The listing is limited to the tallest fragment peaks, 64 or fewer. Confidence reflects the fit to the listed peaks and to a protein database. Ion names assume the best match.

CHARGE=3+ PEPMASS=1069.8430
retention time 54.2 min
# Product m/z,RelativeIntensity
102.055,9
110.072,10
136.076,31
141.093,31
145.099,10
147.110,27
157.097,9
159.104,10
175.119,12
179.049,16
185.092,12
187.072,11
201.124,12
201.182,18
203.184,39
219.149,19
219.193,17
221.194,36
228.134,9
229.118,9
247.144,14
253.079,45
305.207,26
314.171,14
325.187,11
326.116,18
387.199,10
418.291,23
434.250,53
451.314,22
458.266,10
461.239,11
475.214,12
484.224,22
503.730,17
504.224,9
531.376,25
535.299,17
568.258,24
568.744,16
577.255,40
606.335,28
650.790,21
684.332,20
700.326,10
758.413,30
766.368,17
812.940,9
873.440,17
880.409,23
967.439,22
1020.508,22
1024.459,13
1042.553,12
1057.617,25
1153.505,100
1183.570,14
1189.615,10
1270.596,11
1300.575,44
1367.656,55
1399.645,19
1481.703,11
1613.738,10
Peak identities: {"y1": 179.049, "y2": 326.116, "y3": 758.413, "y4": 873.440, "y5": 1020.508, "y6": 1183.570, "y7": 1270.596, "y8": 1367.656, "y8(2+)": 684.332, "y9": 1481.703, "b1": 434.250, "b2": 535.299, "b3": 606.335, "b4": 766.368, "b5": 880.409, "b6": 967.439, "b7": 1024.459, "b8": 1153.505, "b9": 1300.575, "b10": 1399.645, "b12": 1613.738, "int(PS-CO)": 157.097, "int(PS)": 185.092, "int(GE)": 187.072, "int(DL-CO)": 201.124, "int(FV-CO)": 219.149, "int(LN)": 228.134, "int(DL)": 229.118, "int(FV)": 247.144, "int(VVD)": 314.171, "int(LNP)": 325.187, "int(FVVD)": 461.239, "int(PSYFDK[+304.2054])": 1042.553, "immonium E": 102.055, "immonium Y": 136.076}
Peptide candidates:
- [+304.2054]-ETAC[+57.0215]NSGEFVVDLNPSYFDK[+304.2054]FC[+57.0215] | 99%
Modifications: an iTRAQ 8-plex tag on the N-terminus, carbamidomethylation on C4, an iTRAQ 8-plex tag on K20 and carbamidomethylation on C22
Formula: C128[13C]14H211N33[15N]2O45S2
Matched intensity: 56%
Backbone bonds with an ion: 20 of 21
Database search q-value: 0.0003
Neutral mass: 3206.507 Da
Stretches of unproven order: V11-D12

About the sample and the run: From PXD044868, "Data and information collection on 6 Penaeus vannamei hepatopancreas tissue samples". Taxonomy: Penaeus vannamei. Sample conditions: material: hepatopancreas; treatment: white spot syndrome virus infection; time: 12 h post infection. The proteins had been digested by trypsin. Spectra from Q Exactive HF.